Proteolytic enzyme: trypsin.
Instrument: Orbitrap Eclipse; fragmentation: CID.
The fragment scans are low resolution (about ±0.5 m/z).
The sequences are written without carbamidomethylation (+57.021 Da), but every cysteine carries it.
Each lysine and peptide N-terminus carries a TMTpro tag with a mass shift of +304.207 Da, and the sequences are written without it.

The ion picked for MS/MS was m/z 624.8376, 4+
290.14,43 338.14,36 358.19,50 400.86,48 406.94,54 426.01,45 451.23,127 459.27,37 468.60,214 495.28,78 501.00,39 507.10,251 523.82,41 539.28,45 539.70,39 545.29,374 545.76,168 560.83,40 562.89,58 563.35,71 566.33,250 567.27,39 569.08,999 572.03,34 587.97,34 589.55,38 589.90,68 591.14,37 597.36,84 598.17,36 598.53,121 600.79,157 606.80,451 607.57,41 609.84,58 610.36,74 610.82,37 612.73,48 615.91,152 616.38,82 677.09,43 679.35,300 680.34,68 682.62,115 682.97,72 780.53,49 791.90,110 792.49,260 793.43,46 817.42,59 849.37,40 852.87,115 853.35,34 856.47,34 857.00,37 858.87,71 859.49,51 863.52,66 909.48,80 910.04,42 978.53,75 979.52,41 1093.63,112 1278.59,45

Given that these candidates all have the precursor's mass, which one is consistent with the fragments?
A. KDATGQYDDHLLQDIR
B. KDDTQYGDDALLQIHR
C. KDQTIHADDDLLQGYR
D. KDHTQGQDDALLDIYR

D
In terms of matched b and y ions, the counts are 2 for A, 6 for B, 8 for C and 24 for D.

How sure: secure
Explained peaks: 338.14 is y2 | 451.23 is y3 | 495.28 is b3++ | 507.10 is b8+++ | 545.29 is b9+++ | 566.33 is y4 | 567.27 is y4 13C | 569.08 is b10+++ | 606.80 is b11+++ | 609.84 is b5++ | 679.35 is y5 | 680.34 is y5 13C | 792.49 is y6 | 793.43 is y6 13C | 817.42 is b9++ | 852.87 is b10++ | 863.52 is y7 | 909.48 is b11++ | 978.53 is y8 | 979.52 is y8 13C | 1093.63 is y9 | 1278.59 is y11